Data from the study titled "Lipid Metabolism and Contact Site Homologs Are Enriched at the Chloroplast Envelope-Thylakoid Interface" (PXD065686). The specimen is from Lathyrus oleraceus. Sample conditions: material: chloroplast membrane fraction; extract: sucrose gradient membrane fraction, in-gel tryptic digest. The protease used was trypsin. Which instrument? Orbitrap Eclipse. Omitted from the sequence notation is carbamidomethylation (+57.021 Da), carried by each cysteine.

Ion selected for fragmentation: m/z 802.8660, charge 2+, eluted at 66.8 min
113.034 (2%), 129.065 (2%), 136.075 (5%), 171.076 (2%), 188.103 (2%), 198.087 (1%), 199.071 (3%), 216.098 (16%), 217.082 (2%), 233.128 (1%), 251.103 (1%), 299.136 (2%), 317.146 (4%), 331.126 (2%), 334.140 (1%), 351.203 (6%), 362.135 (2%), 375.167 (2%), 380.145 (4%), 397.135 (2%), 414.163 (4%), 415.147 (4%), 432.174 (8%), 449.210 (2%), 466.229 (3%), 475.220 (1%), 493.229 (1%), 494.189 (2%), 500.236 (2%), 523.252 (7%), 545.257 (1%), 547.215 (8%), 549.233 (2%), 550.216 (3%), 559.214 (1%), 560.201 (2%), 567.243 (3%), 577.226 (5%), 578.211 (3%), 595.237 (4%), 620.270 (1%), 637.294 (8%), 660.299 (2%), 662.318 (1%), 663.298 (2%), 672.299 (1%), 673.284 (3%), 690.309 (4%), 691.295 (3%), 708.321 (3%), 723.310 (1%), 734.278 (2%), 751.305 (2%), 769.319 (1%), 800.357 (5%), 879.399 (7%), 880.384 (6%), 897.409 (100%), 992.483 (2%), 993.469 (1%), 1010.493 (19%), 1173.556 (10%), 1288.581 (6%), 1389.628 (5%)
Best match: TNTDYLPYNGDGFK, probability 0.99
Formula: C72H101N17O25; Precursor error: +1.2 ppm; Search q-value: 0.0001
Annotation: y3 +GFK 351.20 | y4 +D 466.23 | y5 +G 523.25 | y6 +N 637.29 | y7 +Y 800.36 | y8 +P 897.41 | y8^2+ 449.21 | y9 +L 1010.49 | y10 +Y 1173.56 | y11 +D 1288.58 | y12 +T 1389.63 | b2 +TN 216.10 | b3 +T 317.15 | b4 +D 432.17 | b5 +Y 595.24 | b6 +L 708.32 | y6-17 620.27 | y8-18 879.40 | y8-17 880.38 | y9-18 992.48 | y9-17 993.47 | b2-18 198.09 | b2-17 199.07 | b3-18 299.14 | b4-18 414.16 | b4-17 415.15 | b5-18 577.23 | b5-17 578.21 | b6-18 690.31 | b6-17 691.30 | a2 188.10 | a5 567.24 | internal TD 217.08 | internal NTD 331.13 | internal TDY-18 362.14 | internal PYN 375.17 | internal TDY 380.15 | internal TDYL 493.23 | internal NTDY 494.19 | internal PYNGD 547.22 | imm Y 136.08